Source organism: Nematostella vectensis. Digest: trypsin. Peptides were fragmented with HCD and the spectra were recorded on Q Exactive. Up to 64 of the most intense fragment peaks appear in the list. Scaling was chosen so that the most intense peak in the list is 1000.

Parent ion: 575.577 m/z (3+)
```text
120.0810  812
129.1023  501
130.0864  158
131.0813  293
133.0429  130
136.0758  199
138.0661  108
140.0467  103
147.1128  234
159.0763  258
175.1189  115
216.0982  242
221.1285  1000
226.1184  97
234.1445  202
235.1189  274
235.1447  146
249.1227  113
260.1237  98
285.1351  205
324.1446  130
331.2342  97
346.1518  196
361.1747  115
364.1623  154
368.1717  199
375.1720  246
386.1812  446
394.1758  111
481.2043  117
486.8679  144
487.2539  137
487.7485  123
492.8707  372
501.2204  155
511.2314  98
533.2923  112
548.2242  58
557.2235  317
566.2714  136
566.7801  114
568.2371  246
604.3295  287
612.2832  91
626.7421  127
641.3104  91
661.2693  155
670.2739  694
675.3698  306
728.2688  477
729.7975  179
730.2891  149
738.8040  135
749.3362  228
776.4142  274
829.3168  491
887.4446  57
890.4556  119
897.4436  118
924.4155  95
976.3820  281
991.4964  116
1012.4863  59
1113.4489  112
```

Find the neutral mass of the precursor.
Computed: 1723.709 Da. Method: (m/z − 1.00728) × 3.

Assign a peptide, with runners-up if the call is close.
TFHPEHFTC(cam)SSC(cam)SK (high, 99%)

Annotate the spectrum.
imm(F) 120.0810 | y1-H2O 129.1023 | y1-NH3 130.0864 | imm(C(cam)) 133.0429 | y1 147.1128 | a2 221.1285 | y2 234.1445 | internal HP 235.1189 | b2 249.1227 | internal FH 285.1351 | internal HPE-H2O 346.1518 | internal HPE 364.1623 | b3-H2O 368.1717 | b6 2+ 375.1720 | b3 386.1812 | y3 394.1758 | y4 481.2043 | y12 3+ 492.8707 | internal HPEH 501.2204 | internal FHPE 511.2314 | y9-H2O 2+ 548.2242 | y9 2+ 557.2235 | y5 568.2371 | b5 612.2832 | y11-H2O 2+ 661.2693 | y11 2+ 670.2739 | y6 728.2688 | y12-H2O 2+ 729.7975 | y12-NH3 2+ 730.2891 | y12 2+ 738.8040 | b6 749.3362 | y7 829.3168 | y8 976.3820 | y9 1113.4489